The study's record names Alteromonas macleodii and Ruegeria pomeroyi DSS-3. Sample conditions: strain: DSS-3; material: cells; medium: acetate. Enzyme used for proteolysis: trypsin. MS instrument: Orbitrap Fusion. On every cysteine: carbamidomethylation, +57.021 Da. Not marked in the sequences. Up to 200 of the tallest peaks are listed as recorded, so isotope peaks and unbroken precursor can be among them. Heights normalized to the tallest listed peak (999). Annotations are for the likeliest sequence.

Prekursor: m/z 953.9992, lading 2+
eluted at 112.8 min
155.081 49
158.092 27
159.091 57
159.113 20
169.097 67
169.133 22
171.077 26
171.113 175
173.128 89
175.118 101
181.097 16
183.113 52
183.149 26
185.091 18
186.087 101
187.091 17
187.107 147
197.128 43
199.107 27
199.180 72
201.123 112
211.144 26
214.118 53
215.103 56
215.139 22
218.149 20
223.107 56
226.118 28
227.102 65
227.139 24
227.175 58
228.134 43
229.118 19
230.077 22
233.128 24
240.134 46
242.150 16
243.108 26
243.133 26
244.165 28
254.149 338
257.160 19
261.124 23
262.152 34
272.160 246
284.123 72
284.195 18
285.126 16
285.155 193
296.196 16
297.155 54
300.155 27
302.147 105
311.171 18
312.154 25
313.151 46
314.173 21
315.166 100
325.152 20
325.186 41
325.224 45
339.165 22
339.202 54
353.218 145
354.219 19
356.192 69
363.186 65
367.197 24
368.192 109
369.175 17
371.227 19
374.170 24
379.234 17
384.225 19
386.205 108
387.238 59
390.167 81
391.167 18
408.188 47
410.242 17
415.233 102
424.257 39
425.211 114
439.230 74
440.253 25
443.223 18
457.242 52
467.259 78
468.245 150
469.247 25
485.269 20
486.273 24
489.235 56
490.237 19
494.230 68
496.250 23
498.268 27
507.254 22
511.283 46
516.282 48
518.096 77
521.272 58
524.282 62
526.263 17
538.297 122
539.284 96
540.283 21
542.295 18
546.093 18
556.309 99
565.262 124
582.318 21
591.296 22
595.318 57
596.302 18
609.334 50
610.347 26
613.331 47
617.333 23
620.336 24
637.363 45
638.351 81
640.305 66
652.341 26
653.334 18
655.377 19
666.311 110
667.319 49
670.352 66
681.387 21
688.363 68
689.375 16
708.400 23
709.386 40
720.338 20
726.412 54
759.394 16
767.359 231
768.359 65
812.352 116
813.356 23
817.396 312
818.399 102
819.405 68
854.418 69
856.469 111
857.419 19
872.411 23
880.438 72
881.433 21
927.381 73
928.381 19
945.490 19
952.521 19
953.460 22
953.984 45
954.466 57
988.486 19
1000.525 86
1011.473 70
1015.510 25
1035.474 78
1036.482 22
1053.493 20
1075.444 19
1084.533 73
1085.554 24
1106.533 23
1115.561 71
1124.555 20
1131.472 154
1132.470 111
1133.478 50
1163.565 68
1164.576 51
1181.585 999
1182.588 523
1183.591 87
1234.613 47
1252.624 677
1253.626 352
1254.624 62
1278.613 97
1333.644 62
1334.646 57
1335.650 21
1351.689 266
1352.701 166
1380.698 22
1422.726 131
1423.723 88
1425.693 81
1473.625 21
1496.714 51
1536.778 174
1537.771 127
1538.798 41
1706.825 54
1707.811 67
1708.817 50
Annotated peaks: [(1181.59, "y11"), (1252.62, "y12"), (1182.59, "y11 13C"), (1253.63, "y12 13C"), (254.15, "b3-H2O"), (1351.69, "y13"), (272.16, "b3"), (767.36, "y7"), (285.16, "int(VNA)"), (171.11, "b2"), (1536.78, "y15"), (1352.70, "y13 13C"), (468.25, "b5-NH3"), (353.22, "b4-H2O"), (1422.73, "y14"), (1537.77, "y15 13C"), (565.26, "y5"), (538.30, "b6-H2O"), (201.12, "int(TV)"), (666.31, "y6"), (386.21, "int(TVNA)"), (302.15, "int(PGF)"), (415.23, "int(PGFI)"), (186.09, "int(NA)"), (315.17, "int(TVN)"), (556.31, "b6"), (539.28, "b6-NH3"), (173.13, "int(TV-CO)"), (1423.72, "y14 13C"), (1183.59, "y11 13C2"), (638.35, "b7-NH3"), (467.26, "b5-H2O"), (1084.53, "y10"), (880.44, "y8"), (356.19, "int(NAVA)"), (494.23, "y4"), (1163.57, "y11-H2O"), (169.10, "int(AP)"), (768.36, "y7 13C"), (363.19, "y3"), (1254.62, "y12 13C2"), (726.41, "b8"), (339.20, "int(AVAP)"), (297.16, "int(TVN-H2O)"), (214.12, "int(VN)"), (183.11, "int(TV-H2O)"), (1164.58, "y11-H2O 13C"), (155.08, "int(PG)"), (667.32, "y6 13C"), (516.28, "int(PGFIT)"), (1234.61, "y12-H2O"), (637.36, "b7-H2O"), (197.13, "int(IT-H2O)"), (325.19, "int(VAPG)"), (709.39, "b8-NH3"), (226.12, "int(APG)"), (244.17, "a3"), (158.09, "int(NA-CO)"), (469.25, "b5-NH3 13C"), (708.40, "b8-H2O"), (591.30, "y11(2+)"), (215.14, "int(IT)"), (540.28, "b6-NH3 13C"), (485.27, "b5"), (354.22, "b4-H2O 13C"), (384.23, "int(VNAV)"), (945.49, "parent-NH3(2+)"), (371.23, "b4"), (655.38, "b7"), (187.09, "int(NA) 13C"), (242.15, "int(AVA)")]
Leading candidate: GITVNAVAPGFITTAMTDK
Conf.: almost certain, 99%
Calculated monoisotopic mass: 1905.9870 Da
Mass error: -1.7 ppm
Protein's organism: Ruegeria pomeroyi
Neutral mass: 1905.984 Da
Likely also present: DVSYNAADDTFSVDNLGFDGDNTYSR [z=3] - y1 175.12, b2 215.10, y2 262.15, y3 425.21, y4 526.26, y5 640.31, y7 812.35, y8 927.38, y10 1131.47, y13 1473.63